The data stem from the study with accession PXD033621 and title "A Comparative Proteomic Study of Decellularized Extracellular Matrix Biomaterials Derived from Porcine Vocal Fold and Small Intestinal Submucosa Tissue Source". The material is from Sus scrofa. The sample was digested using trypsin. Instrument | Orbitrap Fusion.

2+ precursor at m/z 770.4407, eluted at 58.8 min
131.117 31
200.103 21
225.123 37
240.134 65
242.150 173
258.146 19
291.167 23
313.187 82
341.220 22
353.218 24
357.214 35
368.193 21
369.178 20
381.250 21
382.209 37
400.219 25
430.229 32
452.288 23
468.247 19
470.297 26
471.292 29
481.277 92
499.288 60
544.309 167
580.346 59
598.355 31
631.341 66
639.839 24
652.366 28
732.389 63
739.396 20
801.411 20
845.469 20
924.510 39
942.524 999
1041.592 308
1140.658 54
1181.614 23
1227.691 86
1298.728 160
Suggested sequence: LQASVVPLTSPGVSGK
Probability correct: 99%
Mods: none; Error: +0.0 ppm; Matched intensity: 90%; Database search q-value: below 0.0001; Stretches of unproven order: L1-Q2, P11-V13, S14-K16
Peak labels:
- 291.167: y(3)
- 544.309: y(6)
- 631.341: y(7)
- 732.389: y(8)
- 845.469: y(9)
- 942.524: y(10)
- 1041.592: y(11)
- 1140.658: y(12)
- 1227.691: y(13)
- 1298.728: y(14)
- 242.150: b(2)
- 313.187: b(3)
- 400.219: b(4)
- 499.288: b(5)
- 598.355: b(6)
- 430.229: y(5)-NH3
- 924.510: y(10)-H2O
- 225.123: b(2)-NH3
- 382.209: b(4)-H2O
- 481.277: b(5)-H2O
- 580.346: b(6)-H2O
- 471.292: a(5)
- 200.103: internal-QA
- 240.134: internal-ASV-H2O
- 258.146: internal-ASV
- 357.214: internal-ASVV